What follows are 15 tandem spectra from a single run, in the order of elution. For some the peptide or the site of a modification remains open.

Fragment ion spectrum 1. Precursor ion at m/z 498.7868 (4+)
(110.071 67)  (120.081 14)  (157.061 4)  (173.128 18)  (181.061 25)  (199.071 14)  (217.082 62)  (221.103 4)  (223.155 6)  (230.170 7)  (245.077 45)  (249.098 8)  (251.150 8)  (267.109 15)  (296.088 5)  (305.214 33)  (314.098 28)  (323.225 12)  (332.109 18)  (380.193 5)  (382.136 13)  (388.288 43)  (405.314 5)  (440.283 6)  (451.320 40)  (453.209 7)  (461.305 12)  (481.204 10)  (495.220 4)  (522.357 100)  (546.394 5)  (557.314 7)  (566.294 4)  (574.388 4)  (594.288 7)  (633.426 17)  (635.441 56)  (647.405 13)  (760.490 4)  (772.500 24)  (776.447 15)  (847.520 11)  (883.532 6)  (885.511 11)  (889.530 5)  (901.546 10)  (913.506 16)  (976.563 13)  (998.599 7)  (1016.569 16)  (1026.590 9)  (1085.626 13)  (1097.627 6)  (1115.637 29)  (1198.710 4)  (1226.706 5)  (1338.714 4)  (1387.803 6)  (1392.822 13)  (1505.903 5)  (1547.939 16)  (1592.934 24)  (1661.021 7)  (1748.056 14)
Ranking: {"DESLK[TMTpro]VDEHLAK[TMTpro]": "confident"}
Error: -0.2 ppm | Bonds covered: 10 of 11 | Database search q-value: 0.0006 | From protein: Annexin A3 (Anxa3, P14669) | Position in protein: 166-177 | Neutral mass: 1991.118 Da | Order not fixed by the main ion series: D1-E2
What each peak is:
- imm(H), 110.071
- a2, 217.082
- int. HL-CO, 223.155
- b2, 245.077
- int. EH-H2O, 249.098
- int. HL, 251.150
- int. EH, 267.109
- tag ion, 305.214
- b3-H2O, 314.098
- b3, 332.109
- int. EHL, 380.193
- int. DEH, 382.136
- y1, 451.320
- int. VDEH, 481.204
- int. DEHL, 495.220
- y2, 522.357
- int. LK[TMTpro], 546.394
- int. SLK[TMTpro], 633.426
- y3, 635.441
- int. K[TMTpro]VD, 647.405
- int. LK[TMTpro]VD, 760.490
- y4, 772.500
- int. K[TMTpro]VDE, 776.447
- y5-H2O, 883.532
- y5, 901.546
- b6, 976.563
- y6, 1016.569
- y7-H2O, 1097.627
- y7, 1115.637
- y8, 1547.939
- y9, 1661.021
- y10, 1748.056

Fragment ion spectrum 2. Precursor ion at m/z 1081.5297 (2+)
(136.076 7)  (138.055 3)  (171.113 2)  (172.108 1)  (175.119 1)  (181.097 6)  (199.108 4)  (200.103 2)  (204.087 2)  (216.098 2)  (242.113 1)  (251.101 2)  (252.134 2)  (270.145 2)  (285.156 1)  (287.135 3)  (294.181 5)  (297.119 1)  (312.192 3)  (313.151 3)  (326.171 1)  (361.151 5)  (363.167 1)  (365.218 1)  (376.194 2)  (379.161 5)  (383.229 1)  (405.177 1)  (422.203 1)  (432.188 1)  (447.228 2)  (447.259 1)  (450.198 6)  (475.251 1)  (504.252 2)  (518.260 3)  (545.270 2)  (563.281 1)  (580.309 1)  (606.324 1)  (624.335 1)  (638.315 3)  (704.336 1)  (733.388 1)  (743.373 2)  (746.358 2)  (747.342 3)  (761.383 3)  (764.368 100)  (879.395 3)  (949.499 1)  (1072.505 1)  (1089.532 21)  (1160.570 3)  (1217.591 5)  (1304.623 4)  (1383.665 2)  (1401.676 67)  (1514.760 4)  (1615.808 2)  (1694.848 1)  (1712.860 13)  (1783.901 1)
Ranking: {"YSQAPTLPSGAPLDPYGAGSGR": "confident"}
Error: +0.4 ppm | Bonds covered: 16 of 21 | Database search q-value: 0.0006 | Neutral mass: 2161.045 Da | Order not fixed by the main ion series: Y1-S2, P12-L13, P15-Y16, G19-G21
What each peak is:
- imm(Y), 136.076
- int. PT-CO, 171.113
- int. QA-CO, 172.108
- y1, 175.119
- int. PT-H2O, 181.097
- int. PT, 199.108
- int. QA, 200.103
- int. SQ, 216.098
- int. PSG, 242.113
- b2, 251.101
- int. APT-H2O, 252.134
- int. APT, 270.145
- int. SQA, 287.135
- int. PTL-H2O, 294.181
- int. PTL, 312.192
- int. PSGA, 313.151
- int. PLD, 326.171
- b3-H2O, 361.151
- y4, 376.194
- b3, 379.161
- int. APTL, 383.229
- a4, 422.203
- b4-H2O, 432.188
- y5, 447.228
- b4, 450.198
- y6, 504.252
- y11++, 545.270
- a7, 733.388
- b7-H2O, 743.373
- y8-H2O, 746.358
- y8-NH3, 747.342
- b7, 761.383
- y8, 764.368
- y9, 879.395
- y11, 1089.532
- y12, 1160.570
- y13, 1217.591
- y14, 1304.623
- y15-H2O, 1383.665
- y15, 1401.676
- y16, 1514.760
- y17, 1615.808
- y18-H2O, 1694.848
- y18, 1712.860
- y19, 1783.901

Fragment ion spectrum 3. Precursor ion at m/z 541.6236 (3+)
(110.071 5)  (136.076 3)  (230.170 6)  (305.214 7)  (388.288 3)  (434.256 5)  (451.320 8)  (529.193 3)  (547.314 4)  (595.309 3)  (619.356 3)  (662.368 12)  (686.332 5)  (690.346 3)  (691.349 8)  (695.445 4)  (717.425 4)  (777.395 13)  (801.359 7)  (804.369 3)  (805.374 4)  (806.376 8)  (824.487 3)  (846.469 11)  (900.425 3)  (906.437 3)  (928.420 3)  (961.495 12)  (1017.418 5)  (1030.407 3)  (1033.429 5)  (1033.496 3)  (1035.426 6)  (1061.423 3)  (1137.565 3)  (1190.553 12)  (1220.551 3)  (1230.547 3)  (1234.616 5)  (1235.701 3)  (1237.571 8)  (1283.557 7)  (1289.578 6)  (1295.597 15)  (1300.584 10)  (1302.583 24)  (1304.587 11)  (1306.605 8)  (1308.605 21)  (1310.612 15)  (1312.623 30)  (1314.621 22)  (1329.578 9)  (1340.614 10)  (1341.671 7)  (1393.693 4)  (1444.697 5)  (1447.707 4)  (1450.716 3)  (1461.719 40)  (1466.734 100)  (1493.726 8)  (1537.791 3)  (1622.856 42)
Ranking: {"[TMTpro]-ELDDELMK[TMTpro] + a sodium ion in place of a proton (+21.982 Da) (site open)": "possible"}
Neutral mass: 1621.849 Da
What each peak is:
- tag ion, 305.214
- b1, 434.256
- y1, 451.320
- y7++, 595.309
- b3, 662.368
- y3, 695.445
- b4, 777.395
- y4, 846.469
- a5, 900.425
- b5, 928.420
- y5, 961.495
- parent, 1622.856

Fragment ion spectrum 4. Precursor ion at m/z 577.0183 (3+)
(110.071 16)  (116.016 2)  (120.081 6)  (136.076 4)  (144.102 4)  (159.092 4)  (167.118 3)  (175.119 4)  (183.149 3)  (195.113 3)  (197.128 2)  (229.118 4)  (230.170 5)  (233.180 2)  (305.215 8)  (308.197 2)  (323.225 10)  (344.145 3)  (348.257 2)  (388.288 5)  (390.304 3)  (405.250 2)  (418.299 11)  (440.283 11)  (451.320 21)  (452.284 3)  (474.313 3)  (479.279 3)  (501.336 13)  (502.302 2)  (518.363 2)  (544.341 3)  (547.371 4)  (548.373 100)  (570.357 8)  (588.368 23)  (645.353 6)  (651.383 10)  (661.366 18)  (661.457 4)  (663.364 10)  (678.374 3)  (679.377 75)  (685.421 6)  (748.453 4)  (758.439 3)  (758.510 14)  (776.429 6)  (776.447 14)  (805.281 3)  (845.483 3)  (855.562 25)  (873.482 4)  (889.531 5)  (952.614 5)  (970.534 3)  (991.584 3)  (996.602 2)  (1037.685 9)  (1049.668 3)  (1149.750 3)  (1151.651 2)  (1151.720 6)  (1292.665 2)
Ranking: {"[TMTpro]-ITC[Carbamidomethyl]PPPPIPK[TMTpro] at M+1": "confident"}
Bonds covered: 8 of 9 | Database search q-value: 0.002 | From protein: Beta-2-glycoprotein 1 (Apoh, P26644) | Position in protein: 92-101 | Neutral mass: 1728.033 Da (M+1 peak) | Order not fixed by the main ion series: T2-C3
What each peak is:
- int. PP-CO, 167.118
- int. PP, 195.113
- tag ion, 305.215
- int. PPI, 308.197
- a1, 390.304
- int. PPPI, 405.250
- b1, 418.299
- y1, 451.320
- b2-H2O, 501.336
- int. PPPPI, 502.302
- y2, 548.373
- a3, 651.383
- b3-H2O, 661.366
- y3, 661.457
- b3, 679.377
- y4, 758.510
- b4, 776.429
- a5, 845.483
- y5, 855.562
- b5, 873.482
- y6, 952.614
- b6, 970.534
- y7, 1049.668

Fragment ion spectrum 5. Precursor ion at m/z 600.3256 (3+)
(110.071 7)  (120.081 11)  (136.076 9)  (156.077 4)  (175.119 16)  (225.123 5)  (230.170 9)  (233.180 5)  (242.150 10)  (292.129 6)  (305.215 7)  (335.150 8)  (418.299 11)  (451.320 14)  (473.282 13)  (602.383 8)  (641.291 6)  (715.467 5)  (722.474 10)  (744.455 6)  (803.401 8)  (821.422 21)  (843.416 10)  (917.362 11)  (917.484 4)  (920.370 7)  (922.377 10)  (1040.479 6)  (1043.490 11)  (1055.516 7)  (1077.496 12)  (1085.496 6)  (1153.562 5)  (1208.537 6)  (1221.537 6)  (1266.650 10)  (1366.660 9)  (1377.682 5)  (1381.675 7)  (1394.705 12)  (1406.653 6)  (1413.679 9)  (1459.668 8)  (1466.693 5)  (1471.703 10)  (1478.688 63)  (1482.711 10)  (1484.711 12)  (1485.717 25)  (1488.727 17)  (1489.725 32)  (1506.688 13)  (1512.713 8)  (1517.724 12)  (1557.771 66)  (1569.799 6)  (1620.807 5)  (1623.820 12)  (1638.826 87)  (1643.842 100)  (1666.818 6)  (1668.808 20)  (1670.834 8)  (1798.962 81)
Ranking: unknown
Neutral mass: 1797.955 Da

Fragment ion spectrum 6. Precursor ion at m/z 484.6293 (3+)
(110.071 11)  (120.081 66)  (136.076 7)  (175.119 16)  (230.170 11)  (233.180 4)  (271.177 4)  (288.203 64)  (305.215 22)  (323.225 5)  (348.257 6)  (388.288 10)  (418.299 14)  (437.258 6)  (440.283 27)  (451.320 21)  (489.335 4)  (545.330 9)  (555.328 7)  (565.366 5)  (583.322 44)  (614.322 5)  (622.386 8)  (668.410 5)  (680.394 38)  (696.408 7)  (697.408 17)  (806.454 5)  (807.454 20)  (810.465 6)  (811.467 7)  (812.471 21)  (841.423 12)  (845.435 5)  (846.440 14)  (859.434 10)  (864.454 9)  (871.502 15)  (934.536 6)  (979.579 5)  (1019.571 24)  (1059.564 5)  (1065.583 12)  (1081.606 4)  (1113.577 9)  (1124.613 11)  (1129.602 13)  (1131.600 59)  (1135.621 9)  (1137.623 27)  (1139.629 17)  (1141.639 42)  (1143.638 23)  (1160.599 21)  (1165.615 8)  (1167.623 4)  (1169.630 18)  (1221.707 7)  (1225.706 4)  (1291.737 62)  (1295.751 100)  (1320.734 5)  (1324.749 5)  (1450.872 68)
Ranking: no peptide assigned
Neutral mass: 1450.866 Da

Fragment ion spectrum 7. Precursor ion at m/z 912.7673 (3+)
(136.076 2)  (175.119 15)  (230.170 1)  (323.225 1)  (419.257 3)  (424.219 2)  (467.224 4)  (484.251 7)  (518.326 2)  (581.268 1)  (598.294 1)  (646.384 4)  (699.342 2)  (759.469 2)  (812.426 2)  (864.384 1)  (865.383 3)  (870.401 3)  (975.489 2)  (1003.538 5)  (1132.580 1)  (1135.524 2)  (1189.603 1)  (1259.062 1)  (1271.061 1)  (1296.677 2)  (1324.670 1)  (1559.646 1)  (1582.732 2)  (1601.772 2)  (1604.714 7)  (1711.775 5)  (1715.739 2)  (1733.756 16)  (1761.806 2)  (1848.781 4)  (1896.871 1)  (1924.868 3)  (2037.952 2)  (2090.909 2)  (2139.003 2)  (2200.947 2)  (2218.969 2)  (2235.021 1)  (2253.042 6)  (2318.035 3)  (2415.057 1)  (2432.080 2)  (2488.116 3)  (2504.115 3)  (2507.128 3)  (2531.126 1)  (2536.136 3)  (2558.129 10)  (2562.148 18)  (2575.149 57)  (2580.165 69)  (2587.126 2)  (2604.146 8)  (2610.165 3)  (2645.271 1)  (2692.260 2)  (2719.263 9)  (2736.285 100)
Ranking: unidentified
Neutral mass: 2735.280 Da

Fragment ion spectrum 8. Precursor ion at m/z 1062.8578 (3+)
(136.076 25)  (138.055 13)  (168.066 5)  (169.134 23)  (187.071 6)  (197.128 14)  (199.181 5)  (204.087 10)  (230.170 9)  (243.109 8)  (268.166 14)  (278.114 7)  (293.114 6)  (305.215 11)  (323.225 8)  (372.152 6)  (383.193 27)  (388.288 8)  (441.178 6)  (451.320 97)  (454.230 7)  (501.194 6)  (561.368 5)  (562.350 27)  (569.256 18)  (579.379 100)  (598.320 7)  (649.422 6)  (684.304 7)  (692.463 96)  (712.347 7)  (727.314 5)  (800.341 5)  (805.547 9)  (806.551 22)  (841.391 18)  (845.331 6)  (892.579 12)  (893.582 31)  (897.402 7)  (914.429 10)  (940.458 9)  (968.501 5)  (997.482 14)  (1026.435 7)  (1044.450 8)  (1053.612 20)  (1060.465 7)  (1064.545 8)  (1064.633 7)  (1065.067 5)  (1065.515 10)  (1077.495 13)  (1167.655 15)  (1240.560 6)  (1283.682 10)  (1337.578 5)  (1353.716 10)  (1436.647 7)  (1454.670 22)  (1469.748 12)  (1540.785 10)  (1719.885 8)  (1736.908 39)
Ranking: {"LLNQEEGEYYNVPVADADNC[Carbamidomethyl]SLLQK[TMTpro]": "probable"}
Error: +0.1 ppm | Bonds covered: 6 of 24 | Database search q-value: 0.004 | From protein: Protein kinase C gamma type (Prkcg, P63319) | Position in protein: 277-301 | Neutral mass: 3185.552 Da | Order not fixed by the main ion series: L1-E5, E6-C20
What each peak is:
- imm(Y), 136.076
- a2, 199.181
- int. PVA, 268.166
- tag ion, 305.215
- int. NQE, 372.152
- int. PVAD, 383.193
- int. YYN, 441.178
- y1, 451.320
- int. PVADA, 454.230
- int. NQEE, 501.194
- y2-H2O, 561.368
- y2-NH3, 562.350
- int. PVADAD, 569.256
- y2, 579.379
- b5, 598.320
- y3, 692.463
- y4, 805.547
- y5, 892.579

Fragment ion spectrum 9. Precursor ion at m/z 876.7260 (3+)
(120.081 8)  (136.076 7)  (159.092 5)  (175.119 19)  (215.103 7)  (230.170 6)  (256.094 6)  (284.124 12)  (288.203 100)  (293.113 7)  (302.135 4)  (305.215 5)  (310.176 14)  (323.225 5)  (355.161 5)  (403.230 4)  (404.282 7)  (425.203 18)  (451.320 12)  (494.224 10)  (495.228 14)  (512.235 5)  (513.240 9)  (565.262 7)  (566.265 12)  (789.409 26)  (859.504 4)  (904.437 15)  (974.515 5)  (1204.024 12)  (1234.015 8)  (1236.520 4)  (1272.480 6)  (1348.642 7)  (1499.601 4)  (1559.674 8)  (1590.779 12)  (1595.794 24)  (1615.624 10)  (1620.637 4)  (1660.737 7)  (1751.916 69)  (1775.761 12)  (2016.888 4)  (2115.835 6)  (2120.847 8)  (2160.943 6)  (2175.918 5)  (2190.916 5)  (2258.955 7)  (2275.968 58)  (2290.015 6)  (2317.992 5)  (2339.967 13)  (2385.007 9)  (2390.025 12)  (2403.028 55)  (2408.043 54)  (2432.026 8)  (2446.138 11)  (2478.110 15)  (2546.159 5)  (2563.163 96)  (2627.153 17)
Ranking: {"[TMTpro]-M[Oxidation]C[Carbamidomethyl]INTEWGAFGDDGSLEDIR with a sodium ion in place of a proton (+21.982 Da); the site is not settled": "possible"}
Neutral mass: 2627.156 Da
What each peak is:
- imm(F), 120.081
- imm(W), 159.092
- y1, 175.119
- y2, 288.203
- tag ion, 305.215
- y3, 403.230
- y7, 789.409
- y8, 904.437
- b12-CH4SO, 1660.737
- b13-CH4SO, 1775.761
- y18, 2016.888

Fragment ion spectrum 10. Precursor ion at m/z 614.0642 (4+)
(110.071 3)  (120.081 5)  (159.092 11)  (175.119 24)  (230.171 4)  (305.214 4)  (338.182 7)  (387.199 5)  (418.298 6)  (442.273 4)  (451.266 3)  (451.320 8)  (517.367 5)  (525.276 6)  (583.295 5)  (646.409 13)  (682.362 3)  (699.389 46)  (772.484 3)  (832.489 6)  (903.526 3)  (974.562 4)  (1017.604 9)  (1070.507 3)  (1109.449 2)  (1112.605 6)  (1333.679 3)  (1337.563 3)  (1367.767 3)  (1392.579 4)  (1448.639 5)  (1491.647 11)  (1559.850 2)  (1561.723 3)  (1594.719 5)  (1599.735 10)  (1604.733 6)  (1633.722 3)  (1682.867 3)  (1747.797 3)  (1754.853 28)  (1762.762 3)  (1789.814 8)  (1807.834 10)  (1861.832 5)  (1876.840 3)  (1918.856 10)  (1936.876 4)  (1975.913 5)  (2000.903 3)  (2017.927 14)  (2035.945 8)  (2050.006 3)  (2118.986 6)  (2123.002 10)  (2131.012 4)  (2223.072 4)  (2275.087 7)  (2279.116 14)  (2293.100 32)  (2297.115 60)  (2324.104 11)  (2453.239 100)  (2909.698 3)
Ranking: {"[TMTpro]-LVEWIVMQC[Carbamidomethyl]GPDVGRPDR with a sodium ion in place of a proton (+21.982 Da); the site is not settled": "possible"}
Neutral mass: 2452.228 Da
What each peak is:
- imm(W), 159.092
- y1, 175.119
- tag ion, 305.214
- y3, 387.199
- b1, 418.298
- b2, 517.367
- y5-NH3, 583.295
- b3, 646.409
- y6-NH3, 682.362
- y6, 699.389
- b4, 832.489
- y12-NH3, 1392.579
- y13-NH3, 1491.647
- y14-NH3, 1604.733
- b12, 1754.853
- y15-H2O, 1789.814
- y15, 1807.834
- y16-H2O, 1918.856
- y16, 1936.876
- y17-H2O, 2017.927
- y17, 2035.945
- b15-NH3, 2050.006
- b17, 2279.116
- parent, 2453.239

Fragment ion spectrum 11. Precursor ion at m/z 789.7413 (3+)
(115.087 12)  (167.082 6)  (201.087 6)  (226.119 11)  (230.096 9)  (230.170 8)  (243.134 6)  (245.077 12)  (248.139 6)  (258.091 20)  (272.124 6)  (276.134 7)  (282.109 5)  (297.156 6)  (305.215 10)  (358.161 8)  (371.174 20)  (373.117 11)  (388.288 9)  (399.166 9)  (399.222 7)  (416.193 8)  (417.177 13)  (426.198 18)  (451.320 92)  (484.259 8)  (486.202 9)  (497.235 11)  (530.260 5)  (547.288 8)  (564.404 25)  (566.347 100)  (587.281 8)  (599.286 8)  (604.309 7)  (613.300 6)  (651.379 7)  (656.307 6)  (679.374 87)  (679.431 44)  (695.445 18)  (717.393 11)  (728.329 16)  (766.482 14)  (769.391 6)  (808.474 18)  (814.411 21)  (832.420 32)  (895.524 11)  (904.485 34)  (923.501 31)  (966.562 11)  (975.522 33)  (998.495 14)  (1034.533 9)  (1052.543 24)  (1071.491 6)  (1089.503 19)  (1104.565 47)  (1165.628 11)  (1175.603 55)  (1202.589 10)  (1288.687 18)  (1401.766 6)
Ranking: {"QFSALGLDPC[Carbamidomethyl]LLEDELDK[TMTpro]": "confident"}
Error: +0.9 ppm | Bonds covered: 13 of 17 | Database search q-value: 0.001 | From protein: Sodium-dependent neutral amino acid transporter SLC6A17 (Slc6a17, P31662) | Position in protein: 416-433 | Neutral mass: 2366.202 Da | Order not fixed by the main ion series: Q1-F2, S3-L5, P9-C10
What each peak is:
- int. PC[Carbamidomethyl]-CO, 230.096
- int. LE, 243.134
- int. ED, 245.077
- a2, 248.139
- int. PC[Carbamidomethyl], 258.091
- b2, 276.134
- tag ion, 305.215
- int. LED, 358.161
- int. PC[Carbamidomethyl]L, 371.174
- int. DPC[Carbamidomethyl], 373.117
- int. LGLD, 399.222
- b4-H2O, 416.193
- b4-NH3, 417.177
- y1, 451.320
- int. PC[Carbamidomethyl]LL, 484.259
- int. LDPC[Carbamidomethyl], 486.202
- b5-NH3, 530.260
- b5, 547.288
- y2, 566.347
- b6-NH3, 587.281
- b6, 604.309
- int. PC[Carbamidomethyl]LLE, 613.300
- y3, 679.431
- b7, 717.393
- int. PC[Carbamidomethyl]LLED, 728.329
- y4, 808.474
- b8-H2O, 814.411
- b8, 832.420
- y5, 923.501
- y6-H2O, 1034.533
- y6, 1052.543
- b10-H2O, 1071.491
- b10, 1089.503
- y7, 1165.628
- b11, 1202.589

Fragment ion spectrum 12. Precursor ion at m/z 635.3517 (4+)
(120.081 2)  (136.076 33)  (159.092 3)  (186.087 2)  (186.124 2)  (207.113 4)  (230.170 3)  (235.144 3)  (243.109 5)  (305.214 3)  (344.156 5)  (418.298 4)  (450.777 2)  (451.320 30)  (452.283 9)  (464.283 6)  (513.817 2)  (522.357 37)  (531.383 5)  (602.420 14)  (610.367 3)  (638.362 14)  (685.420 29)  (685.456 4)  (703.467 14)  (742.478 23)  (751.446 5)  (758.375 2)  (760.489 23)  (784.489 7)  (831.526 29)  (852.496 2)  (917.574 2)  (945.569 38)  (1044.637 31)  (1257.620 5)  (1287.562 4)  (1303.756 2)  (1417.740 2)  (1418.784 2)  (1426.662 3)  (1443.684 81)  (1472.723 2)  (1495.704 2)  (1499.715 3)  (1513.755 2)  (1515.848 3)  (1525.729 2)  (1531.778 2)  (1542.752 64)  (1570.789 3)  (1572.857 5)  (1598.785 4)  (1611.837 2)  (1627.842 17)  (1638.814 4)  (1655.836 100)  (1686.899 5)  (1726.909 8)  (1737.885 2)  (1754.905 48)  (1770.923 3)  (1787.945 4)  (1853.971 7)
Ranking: {"[TMTpro]-FWITNGPDADVLVVYAK[TMTpro] with a sodium ion in place of a proton (+21.982 Da); the site is not settled": "probable"}
From protein: Isovaleryl-CoA dehydrogenase, mitochondrial (Ivd, P12007) | Position in protein: 195-211 | Neutral mass: 2537.378 Da
What each peak is:
- imm(F), 120.081
- imm(Y), 136.076
- imm(W), 159.092
- tag ion, 305.214
- y1, 451.320
- b1, 452.283
- y2, 522.357
- a2, 610.367
- b2, 638.362
- y3, 685.420
- b3, 751.446
- y4, 784.489
- b4, 852.496
- b8, 1257.620
- y10, 1418.784
- b10-NH3, 1426.662
- b10, 1443.684
- y11, 1515.848
- b11-NH3, 1525.729
- b11, 1542.752
- y12, 1572.857
- a12, 1627.842
- b12-NH3, 1638.814
- b12, 1655.836
- y13, 1686.899
- a13, 1726.909
- b13-NH3, 1737.885
- b13, 1754.905
- y14-NH3, 1770.923
- y14, 1787.945
- b14, 1853.971

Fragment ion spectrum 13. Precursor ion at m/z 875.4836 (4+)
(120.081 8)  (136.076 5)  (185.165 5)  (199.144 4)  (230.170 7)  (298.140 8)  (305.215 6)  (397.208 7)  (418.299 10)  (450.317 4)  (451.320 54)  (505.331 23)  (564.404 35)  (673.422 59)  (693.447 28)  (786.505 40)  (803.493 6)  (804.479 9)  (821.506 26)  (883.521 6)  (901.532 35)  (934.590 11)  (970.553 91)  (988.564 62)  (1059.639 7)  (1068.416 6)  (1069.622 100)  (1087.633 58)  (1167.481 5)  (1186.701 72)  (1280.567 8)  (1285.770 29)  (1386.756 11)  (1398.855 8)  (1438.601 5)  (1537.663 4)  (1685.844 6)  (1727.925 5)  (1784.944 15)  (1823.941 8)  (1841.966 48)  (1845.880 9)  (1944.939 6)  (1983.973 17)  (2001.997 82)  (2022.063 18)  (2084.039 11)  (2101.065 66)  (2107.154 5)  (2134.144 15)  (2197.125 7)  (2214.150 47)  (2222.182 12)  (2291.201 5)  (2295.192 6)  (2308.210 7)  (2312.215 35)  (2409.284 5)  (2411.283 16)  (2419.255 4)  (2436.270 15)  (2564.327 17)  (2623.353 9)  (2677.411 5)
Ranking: none found
Neutral mass: 3497.905 Da

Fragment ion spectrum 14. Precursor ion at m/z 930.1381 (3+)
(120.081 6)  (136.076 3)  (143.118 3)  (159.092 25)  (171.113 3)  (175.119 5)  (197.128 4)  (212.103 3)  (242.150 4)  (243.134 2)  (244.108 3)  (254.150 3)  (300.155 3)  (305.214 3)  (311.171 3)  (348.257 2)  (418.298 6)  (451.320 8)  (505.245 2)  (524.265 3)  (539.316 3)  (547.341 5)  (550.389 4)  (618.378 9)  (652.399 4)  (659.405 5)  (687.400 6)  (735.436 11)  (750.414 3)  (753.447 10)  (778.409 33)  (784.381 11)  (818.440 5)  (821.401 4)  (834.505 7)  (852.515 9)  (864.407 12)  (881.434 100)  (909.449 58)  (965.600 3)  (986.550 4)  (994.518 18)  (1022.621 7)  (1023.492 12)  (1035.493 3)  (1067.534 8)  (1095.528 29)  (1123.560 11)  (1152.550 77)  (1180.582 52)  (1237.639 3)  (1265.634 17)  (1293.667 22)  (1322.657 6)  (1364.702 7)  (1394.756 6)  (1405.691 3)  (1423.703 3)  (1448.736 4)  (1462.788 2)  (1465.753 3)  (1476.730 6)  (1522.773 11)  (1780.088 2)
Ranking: {"[TMTpro]-IEAC[Carbamidomethyl]MWGIGTAIGELPPYFMAR at M+1": "confident"}
Bonds covered: 18 of 21 | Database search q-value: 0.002 | From protein: Vacuole membrane protein 1 (Vmp1, Q91ZQ0) | Position in protein: 189-210 | Neutral mass: 2787.392 Da (M+1 peak) | Order not fixed by the main ion series: P17-Y18, F19-A21
What each peak is:
- imm(F), 120.081
- imm(Y), 136.076
- int. GI-CO, 143.118
- imm(W), 159.092
- int. GI, 171.113
- y1, 175.119
- int. AIG, 242.150
- int. EL, 243.134
- int. WG, 244.108
- int. IGE, 300.155
- tag ion, 305.214
- b1, 418.298
- int. PPYF, 505.245
- y4, 524.265
- b2, 547.341
- b3, 618.378
- a4, 750.414
- b4, 778.409
- y6, 784.381
- y7-NH3, 864.407
- y7, 881.434
- b5, 909.449
- y8, 994.518
- a6, 1067.534
- b6, 1095.528
- y9, 1123.560
- b7, 1152.550
- y10, 1180.582
- a8, 1237.639
- b8, 1265.634
- y11, 1293.667
- b9, 1322.657
- y12, 1364.702
- b10-H2O, 1405.691
- b10, 1423.703
- y13-NH3, 1448.736
- y13, 1465.753
- b11-H2O, 1476.730
- y14, 1522.773

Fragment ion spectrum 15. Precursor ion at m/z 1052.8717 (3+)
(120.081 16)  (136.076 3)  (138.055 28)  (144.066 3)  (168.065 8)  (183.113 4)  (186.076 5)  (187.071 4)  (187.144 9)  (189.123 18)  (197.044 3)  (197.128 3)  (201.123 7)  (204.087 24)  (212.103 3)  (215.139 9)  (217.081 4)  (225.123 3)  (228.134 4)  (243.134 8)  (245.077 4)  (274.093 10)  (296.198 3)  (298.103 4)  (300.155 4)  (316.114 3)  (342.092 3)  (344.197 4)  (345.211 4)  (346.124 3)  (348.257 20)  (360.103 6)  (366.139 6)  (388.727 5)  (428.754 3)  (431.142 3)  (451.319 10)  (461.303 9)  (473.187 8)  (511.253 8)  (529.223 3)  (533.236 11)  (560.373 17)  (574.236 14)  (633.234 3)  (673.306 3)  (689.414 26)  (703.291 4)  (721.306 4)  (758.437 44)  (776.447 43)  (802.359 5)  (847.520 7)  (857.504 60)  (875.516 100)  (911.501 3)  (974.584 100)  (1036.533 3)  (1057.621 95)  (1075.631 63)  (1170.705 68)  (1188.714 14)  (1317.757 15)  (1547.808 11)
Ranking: {"[TMTpro]-GVVESVVTIEDDFITVVQTTTDEGELG": "probable"}
Error: -0.0 ppm | Bonds covered: 11 of 26 | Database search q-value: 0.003 | From protein: Microtubule-associated protein 2 (Map2, P15146) | Position in protein: 1286-1312 | Neutral mass: 3155.593 Da | Order not fixed by the main ion series: G1-V2, F13-E25, L26-G27
What each peak is:
- imm(F), 120.081
- int. VT-H2O, 183.113
- int. EG, 187.071
- int. TI-CO, 187.144
- y2, 189.123
- int. TI-H2O, 197.128
- int. VT, 201.123
- int. TI, 215.139
- int. ES, 217.081
- int. IE-H2O, 225.123
- int. VQ, 228.134
- int. IE, 243.134
- int. ED, 245.077
- int. EGE-H2O, 298.103
- y3-H2O, 300.155
- int. EGE, 316.114
- int. EDD-H2O, 342.092
- int. TDE, 346.124
- int. EDD, 360.103
- int. DEGE, 431.142
- b2, 461.303
- int. IEDD, 473.187
- b3, 560.373
- b4, 689.414
- b5-H2O, 758.437
- b5, 776.447
- a6, 847.520
- b6-H2O, 857.504
- b6, 875.516
- b7, 974.584
- b8-H2O, 1057.621
- b8, 1075.631
- b9-H2O, 1170.705
- b9, 1188.714
- b10, 1317.757
- b12, 1547.808

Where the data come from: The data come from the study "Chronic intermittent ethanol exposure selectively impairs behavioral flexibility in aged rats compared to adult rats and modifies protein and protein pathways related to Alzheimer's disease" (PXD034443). The sample is from Rattus norvegicus. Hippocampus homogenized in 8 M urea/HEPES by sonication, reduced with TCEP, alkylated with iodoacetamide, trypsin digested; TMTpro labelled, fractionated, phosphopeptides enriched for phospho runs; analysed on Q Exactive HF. Recorded for this sample: material: hippocampus; time: young adult (8 weeks old at start); tmt mix: ethanol gavage and water gavage rats; fraction: 14. The protein sample was treated with trypsin for digestion. The instrument used was Q Exactive HF.